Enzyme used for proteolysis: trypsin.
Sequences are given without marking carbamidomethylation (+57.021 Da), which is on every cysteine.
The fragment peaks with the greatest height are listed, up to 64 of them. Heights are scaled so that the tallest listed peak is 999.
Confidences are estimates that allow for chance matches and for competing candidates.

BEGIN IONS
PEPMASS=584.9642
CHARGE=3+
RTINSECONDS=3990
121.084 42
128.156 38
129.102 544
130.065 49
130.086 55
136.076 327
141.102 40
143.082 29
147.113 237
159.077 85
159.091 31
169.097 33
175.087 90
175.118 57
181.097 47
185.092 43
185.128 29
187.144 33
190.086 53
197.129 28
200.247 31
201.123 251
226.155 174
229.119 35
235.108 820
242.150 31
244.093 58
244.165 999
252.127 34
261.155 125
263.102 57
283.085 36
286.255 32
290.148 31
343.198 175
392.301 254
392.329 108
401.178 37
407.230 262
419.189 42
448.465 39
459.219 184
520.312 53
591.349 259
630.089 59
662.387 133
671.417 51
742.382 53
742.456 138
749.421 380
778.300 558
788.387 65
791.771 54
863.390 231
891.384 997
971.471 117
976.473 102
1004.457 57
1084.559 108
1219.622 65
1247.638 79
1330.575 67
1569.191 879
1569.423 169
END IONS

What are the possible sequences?
DFDERDLLSAALYPK
Estimated probability: 99%
Could also be: none

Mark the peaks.
147.113 -> y1, 244.165 -> y2, 407.230 -> y3, 520.312 -> y4, 591.349 -> y5, 662.387 -> y6, 749.421 -> y7, 263.102 -> b2, 778.300 -> b6, 891.384 -> b7, 129.102 -> y1-18, 130.086 -> y1-17, 226.155 -> y2-18, 235.108 -> a2, 863.390 -> a7, 143.082 -> internal AA, 159.077 -> internal SA, 185.128 -> internal AL, 201.123 -> internal LS, 229.119 -> internal DL, 343.198 -> internal LSAA, 401.178 -> internal DER, 136.076 -> imm Y